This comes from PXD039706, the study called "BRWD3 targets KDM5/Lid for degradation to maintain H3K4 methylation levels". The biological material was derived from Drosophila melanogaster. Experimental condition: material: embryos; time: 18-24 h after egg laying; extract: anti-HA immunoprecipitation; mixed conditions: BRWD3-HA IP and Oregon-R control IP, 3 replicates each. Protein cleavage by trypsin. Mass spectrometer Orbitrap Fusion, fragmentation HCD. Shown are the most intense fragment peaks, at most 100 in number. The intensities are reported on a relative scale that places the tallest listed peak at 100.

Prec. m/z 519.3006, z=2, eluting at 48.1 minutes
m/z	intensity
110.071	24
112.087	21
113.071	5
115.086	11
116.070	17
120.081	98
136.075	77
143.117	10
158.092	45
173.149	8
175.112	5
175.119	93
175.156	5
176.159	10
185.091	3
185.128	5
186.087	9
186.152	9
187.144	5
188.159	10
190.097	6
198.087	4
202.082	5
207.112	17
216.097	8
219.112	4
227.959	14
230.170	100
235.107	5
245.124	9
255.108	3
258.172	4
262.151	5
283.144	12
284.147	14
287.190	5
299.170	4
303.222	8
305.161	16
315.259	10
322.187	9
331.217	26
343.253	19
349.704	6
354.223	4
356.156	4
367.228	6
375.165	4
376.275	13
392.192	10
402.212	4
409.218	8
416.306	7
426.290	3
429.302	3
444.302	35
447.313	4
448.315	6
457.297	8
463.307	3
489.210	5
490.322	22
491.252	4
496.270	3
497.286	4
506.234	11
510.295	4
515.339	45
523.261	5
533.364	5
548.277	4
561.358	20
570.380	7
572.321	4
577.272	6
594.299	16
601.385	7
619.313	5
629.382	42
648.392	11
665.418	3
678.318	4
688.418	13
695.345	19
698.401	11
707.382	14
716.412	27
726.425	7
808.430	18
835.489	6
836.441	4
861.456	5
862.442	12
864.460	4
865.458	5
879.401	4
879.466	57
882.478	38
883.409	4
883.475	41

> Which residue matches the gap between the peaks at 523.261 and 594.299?
Observed 71.038, residue mass 71.037, matched to alanine (A).

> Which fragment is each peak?
* 175.119 = y1 +R
* 322.187 = y2 +F
* 409.218 = y3 +S
* 523.261 = y4 +N
* 594.299 = y5 +A
* 707.382 = y6 +I
* 331.217 = b1 +[TMT6plex]-T
* 444.302 = b2 +I
* 515.339 = b3 +A
* 629.382 = b4 +N
* 716.412 = b5 +S
* 158.092 = y1-NH3
* 305.161 = y2-NH3
* 392.192 = y3-NH3
* 506.234 = y4-NH3
* 577.272 = y5-NH3
* 426.290 = b2-H2O
* 698.401 = b5-H2O
* 303.222 = a1
* 416.306 = a2
* 601.385 = a4
* 688.418 = a5
* 510.295 = precursor-H2O++
* 299.170 = int(IAN)
* 112.087 = imm. R-NH3
* 120.081 = imm. F
* 230.170 = intact tag

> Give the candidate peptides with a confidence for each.
[TMT6plex]-TIANSFR (confidence 99%)